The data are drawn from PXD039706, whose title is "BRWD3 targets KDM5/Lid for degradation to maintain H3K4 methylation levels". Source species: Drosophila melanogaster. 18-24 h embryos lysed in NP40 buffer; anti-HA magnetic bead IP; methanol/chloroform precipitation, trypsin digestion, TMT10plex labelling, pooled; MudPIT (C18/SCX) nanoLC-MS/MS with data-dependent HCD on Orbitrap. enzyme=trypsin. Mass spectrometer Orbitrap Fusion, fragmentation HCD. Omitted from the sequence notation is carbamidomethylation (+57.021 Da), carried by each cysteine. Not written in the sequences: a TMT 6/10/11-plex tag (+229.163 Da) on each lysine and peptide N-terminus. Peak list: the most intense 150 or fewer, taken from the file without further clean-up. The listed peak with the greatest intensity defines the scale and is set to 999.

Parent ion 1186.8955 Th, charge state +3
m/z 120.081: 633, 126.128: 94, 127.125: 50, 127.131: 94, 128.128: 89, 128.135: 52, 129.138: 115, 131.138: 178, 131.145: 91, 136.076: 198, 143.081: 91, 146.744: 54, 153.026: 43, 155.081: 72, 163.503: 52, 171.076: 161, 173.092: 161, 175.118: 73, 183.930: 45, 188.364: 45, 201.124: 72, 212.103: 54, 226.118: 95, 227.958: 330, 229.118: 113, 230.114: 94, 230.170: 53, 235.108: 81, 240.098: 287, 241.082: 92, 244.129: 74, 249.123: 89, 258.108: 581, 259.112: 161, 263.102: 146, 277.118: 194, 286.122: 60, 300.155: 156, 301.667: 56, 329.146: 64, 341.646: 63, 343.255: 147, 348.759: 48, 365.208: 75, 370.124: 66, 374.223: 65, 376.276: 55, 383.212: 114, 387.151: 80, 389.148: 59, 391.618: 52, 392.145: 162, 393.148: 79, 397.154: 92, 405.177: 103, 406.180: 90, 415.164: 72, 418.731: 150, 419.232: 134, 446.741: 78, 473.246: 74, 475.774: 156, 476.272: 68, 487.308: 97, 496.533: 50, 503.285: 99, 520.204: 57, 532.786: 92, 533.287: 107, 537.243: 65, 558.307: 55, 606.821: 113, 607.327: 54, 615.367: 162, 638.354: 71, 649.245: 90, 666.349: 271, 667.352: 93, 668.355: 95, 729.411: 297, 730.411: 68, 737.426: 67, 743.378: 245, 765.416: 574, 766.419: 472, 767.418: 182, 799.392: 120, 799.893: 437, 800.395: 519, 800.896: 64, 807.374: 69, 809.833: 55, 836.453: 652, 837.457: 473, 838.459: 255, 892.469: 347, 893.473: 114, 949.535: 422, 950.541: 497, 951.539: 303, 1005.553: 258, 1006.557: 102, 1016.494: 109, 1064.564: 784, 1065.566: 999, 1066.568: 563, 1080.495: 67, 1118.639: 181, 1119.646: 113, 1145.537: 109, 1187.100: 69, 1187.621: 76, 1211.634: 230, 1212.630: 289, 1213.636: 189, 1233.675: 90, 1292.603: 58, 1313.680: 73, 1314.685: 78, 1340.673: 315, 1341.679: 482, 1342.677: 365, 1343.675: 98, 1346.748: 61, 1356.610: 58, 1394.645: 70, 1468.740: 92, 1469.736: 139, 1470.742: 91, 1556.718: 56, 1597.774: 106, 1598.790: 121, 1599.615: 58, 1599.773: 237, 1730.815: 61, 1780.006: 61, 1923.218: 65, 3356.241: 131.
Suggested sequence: GSIQNYLIDLTDGGFDYTFECIGNVNTM(ox)R [99%]
Chemical formula: C152[13C]4H237N38[15N]O52S2; Calculated monoisotopic mass: 3557.6646 Da; Bonds covered: 15 of 28; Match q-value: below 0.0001; Protein's organism: Drosophila melanogaster
Assignments:
ion	m/z
y1	175.118
y3++	212.103
y4	537.243
y7	807.374
y9	1080.495
y11	1356.610
b2	374.223
b3	487.308
b4	615.367
b5	729.411
b6	892.469
b7	1005.553
b8	1118.639
b9	1233.675
b10	1346.748
y4-CH4SO	473.246
y7-CH4SO	743.378
y9-CH4SO	1016.494
y10-CH4SO	1145.537
y11-CH4SO	1292.603
y13-CH4SO	1556.718
imm(F)	120.081
imm(Y)	136.076
intact tag	230.170
reporter	126.128
reporter	127.125
reporter	127.131
reporter	128.128
reporter	128.135
reporter	129.138
reporter	131.138
reporter	131.145
b5 iso1	730.411
b6 iso1	893.473
b7 iso1	1006.557
b8 iso1	1119.646